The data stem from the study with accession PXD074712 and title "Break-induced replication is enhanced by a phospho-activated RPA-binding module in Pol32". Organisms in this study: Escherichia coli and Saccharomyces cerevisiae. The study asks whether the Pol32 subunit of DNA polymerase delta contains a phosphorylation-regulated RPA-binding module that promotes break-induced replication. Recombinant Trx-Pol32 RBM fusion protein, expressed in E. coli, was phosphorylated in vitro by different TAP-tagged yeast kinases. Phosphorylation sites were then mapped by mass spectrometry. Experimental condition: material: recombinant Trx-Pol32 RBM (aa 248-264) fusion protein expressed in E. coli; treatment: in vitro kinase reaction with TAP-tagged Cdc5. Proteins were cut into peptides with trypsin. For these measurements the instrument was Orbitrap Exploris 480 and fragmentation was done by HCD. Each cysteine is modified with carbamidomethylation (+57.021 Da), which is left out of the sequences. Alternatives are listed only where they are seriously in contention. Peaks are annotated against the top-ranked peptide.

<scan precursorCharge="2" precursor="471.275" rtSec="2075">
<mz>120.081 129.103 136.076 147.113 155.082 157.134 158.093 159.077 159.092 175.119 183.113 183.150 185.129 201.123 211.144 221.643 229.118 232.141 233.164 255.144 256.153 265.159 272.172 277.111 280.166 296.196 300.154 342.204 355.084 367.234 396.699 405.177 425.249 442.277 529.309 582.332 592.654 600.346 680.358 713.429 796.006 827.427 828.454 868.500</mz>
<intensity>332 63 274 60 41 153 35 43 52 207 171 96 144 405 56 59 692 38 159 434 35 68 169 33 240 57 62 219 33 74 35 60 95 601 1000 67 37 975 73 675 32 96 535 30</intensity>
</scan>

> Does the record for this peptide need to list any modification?
Negative.

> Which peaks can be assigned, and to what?
175.12	y1+
232.14	y2+
442.28	y4+
221.64	y4++
529.31	y5+
265.16	y5++
600.35	y6+
713.43	y7+
828.45	y8+
229.12	b2+
342.20	b3+
158.09	y1-NH3+
425.25	y4-NH3+
256.15	y5-H2O++
582.33	y6-H2O+
201.12	a2+
157.13	int(LA-CO)
159.08	int(AS)
183.15	int(PI-CO)
185.13	int(LA)
211.14	int(PI)
300.15	int(DLA)

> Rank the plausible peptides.
1. LDLASPIGR, 99%